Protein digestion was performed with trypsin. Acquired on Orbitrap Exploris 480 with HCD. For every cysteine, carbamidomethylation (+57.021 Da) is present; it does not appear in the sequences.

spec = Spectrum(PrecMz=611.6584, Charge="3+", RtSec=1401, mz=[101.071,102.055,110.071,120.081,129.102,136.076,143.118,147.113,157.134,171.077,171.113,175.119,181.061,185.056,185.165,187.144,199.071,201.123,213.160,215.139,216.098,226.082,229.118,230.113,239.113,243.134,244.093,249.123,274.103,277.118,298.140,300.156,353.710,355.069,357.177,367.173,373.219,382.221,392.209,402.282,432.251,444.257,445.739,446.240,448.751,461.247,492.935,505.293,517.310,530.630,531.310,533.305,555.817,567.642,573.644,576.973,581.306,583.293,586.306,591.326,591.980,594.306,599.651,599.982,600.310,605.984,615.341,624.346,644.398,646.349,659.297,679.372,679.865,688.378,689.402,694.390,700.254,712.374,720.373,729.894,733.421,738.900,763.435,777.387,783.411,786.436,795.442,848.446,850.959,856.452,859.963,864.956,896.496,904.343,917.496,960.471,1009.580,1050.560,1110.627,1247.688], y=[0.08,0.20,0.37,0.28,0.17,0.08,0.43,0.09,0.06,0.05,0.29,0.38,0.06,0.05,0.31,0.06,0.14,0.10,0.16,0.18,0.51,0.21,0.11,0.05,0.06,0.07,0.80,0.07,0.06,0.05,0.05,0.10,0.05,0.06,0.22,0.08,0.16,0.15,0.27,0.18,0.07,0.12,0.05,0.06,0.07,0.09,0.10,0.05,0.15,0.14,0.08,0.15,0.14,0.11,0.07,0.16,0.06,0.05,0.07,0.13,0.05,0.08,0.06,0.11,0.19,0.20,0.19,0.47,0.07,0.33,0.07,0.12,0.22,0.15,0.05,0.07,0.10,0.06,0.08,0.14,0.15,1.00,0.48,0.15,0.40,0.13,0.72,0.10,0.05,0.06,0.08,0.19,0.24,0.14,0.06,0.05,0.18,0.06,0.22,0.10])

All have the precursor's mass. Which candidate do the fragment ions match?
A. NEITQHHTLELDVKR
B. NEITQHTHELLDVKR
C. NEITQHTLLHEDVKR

Answer: C, NEITQHTLLHEDVKR.

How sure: confident, 99%
Peak labels:
| m/z | ion |
|---|---|
| 175.12 | y(1) |
| 402.28 | y(3) |
| 517.31 | y(4) |
| 646.35 | y(5) |
| 783.41 | y(6) |
| 392.21 | y(6)++ |
| 896.50 | y(7) |
| 448.75 | y(7)++ |
| 1009.58 | y(8) |
| 505.29 | y(8)++ |
| 1110.63 | y(9) |
| 555.82 | y(9)++ |
| 1247.69 | y(10) |
| 624.35 | y(10)++ |
| 688.38 | y(11)++ |
| 738.90 | y(12)++ |
| 492.94 | y(12)+++ |
| 795.44 | y(13)++ |
| 530.63 | y(13)+++ |
| 859.96 | y(14)++ |
| 573.64 | y(14)+++ |
| 244.09 | b(2) |
| 357.18 | b(3) |
| 1050.56 | b(9) |
| 594.31 | b(10)++ |
| 615.34 | y(10)-H2O++ |
| 679.37 | y(11)-H2O++ |
| 679.87 | y(11)-NH3++ |
| 729.89 | y(12)-H2O++ |
| 786.44 | y(13)-H2O++ |
| 850.96 | y(14)-H2O++ |
| 226.08 | b(2)-H2O |
| 216.10 | a(2) |
| 605.98 | precursor-NH3+++ |
| 187.14 | int. IT-CO |
| 215.14 | int. IT |
| 230.11 | int. TQ |
| 239.11 | int. HT |
| 243.13 | int. EI |
| 367.17 | int. TQH |
| 101.07 | Q immonium |
| 102.06 | E immonium |
| 110.07 | H immonium |